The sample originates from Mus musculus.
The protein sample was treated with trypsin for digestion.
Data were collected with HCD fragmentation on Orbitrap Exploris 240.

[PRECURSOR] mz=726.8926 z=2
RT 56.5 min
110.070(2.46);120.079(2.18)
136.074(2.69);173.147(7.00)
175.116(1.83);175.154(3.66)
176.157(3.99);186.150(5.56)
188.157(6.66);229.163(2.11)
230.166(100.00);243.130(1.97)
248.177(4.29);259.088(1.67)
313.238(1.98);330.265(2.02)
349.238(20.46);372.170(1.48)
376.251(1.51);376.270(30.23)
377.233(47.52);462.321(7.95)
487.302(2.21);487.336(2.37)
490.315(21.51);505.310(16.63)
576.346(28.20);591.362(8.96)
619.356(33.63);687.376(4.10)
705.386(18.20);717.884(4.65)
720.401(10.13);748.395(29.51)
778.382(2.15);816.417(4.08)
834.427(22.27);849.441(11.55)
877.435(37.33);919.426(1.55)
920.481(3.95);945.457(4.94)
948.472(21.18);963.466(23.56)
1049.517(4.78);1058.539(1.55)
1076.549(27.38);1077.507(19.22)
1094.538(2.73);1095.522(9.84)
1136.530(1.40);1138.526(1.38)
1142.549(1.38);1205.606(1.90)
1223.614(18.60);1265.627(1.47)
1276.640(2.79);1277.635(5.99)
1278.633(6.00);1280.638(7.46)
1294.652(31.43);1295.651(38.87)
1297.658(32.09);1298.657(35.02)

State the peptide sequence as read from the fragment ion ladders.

Given a precursor m/z of 726.8926 and a charge of 2+, the neutral mass equals 1451.771 Da.

The y series is read from the C-terminus and starts from water plus a proton (19.018):
y1 376.270: +357.252 = K(+229.16)
y2 505.310: +129.040 = E
y3 576.346: +71.036 = A
y4 705.386: +129.040 = E
y5 834.427: +129.041 = E
y6 963.466: +129.039 = E
y7 1076.549: +113.083 = L/I
From the final y ion to the whole peptide (MH+): 376.23 = F with the terminal +229.16

b ions: N-terminus first, starting mass one proton (1.007):
b1 377.233: +376.226 = F with the terminal +229.16
b2 490.315: +113.082 = L/I
b3 619.356: +129.041 = E
b4 748.395: +129.039 = E
b5 877.435: +129.040 = E
b6 948.472: +71.037 = A
b7 1077.507: +129.035 = E
Subtract the last b ion from the whole peptide (MH+, less water): 357.26 = K(+229.16)

The peptide matched here is [TMT6plex]-FLEEEAEK[TMT6plex]; its mass is calculated as 1451.791 Da. These steps cannot tell L from I.

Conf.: 99%
Annotation: 120.079 imm. F | 230.166 tag ion | 243.130 internal LE | 259.088 internal EE | 349.238 a1 | 372.170 internal LEE | 376.270 y1 | 377.233 b1 | 462.321 a2 | 487.302 y2-H2O | 490.315 b2 | 505.310 y2 | 576.346 y3 | 591.362 a3 | 619.356 b3 | 687.376 y4-H2O | 705.386 y4 | 717.884 parent-H2O^2 | 720.401 a4 | 748.395 b4 | 816.417 y5-H2O | 834.427 y5 | 849.441 a5 | 877.435 b5 | 920.481 a6 | 945.457 y6-H2O | 948.472 b6 | 963.466 y6 | 1049.517 a7 | 1058.539 y7-H2O | 1076.549 y7 | 1077.507 b7